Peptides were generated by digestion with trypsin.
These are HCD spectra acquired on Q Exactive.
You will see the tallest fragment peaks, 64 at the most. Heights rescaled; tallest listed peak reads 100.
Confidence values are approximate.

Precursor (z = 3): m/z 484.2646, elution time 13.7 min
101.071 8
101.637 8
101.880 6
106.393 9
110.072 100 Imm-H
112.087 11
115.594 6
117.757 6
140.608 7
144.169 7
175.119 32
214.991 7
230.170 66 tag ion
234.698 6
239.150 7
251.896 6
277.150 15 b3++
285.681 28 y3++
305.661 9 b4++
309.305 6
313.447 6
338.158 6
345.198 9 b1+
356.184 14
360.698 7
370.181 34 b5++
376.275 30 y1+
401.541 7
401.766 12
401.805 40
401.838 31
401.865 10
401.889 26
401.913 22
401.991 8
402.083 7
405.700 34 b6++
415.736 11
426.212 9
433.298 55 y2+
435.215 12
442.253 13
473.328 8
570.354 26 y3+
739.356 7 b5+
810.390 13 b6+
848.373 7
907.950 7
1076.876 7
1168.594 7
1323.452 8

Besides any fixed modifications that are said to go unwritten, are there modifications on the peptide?
Yes, specifically a TMT 6/10/11-plex tag on the N-terminus and a TMT 6/10/11-plex tag on K10.

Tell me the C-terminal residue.
Lysine, K.

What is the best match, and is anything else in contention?
[TMT6plex]-DAHGEAAHGK[TMT6plex]
Match probability: 99%